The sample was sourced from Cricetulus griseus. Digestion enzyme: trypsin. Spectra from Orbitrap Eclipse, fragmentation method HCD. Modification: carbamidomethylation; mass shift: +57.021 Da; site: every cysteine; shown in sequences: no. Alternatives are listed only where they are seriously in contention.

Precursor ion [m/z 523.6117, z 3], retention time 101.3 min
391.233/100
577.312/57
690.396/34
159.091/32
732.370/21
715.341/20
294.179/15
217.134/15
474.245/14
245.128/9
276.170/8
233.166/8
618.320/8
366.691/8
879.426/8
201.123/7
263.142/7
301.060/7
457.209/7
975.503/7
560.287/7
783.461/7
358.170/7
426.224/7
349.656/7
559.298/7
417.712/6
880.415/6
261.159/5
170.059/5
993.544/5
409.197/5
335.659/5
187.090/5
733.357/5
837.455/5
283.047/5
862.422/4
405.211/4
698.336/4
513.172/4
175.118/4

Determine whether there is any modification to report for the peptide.
No modification to report.

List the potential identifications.
FKEVNNFLWPFK [near certain]

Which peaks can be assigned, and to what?
391.233 y(3)
577.312 y(4)
690.396 y(5)
159.091 imm. W
732.370 b(6)
715.341 b(6)-17
294.179 y(2)
217.134 internal PF-28
245.128 internal PF
276.170 b(2)
233.166 internal FL-28
618.320 b(5)
366.691 b(6)(2+)
879.426 b(7)
975.503 b(8)-17
560.287 y(4)-17
358.170 b(6)-17(2+)
559.298 y(4)-18
261.159 internal FL
837.455 y(6)
862.422 b(7)-17
405.211 b(3)

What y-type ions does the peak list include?
y2, y3, y4, y5 and y6.

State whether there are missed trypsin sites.
After K2; 1 in total.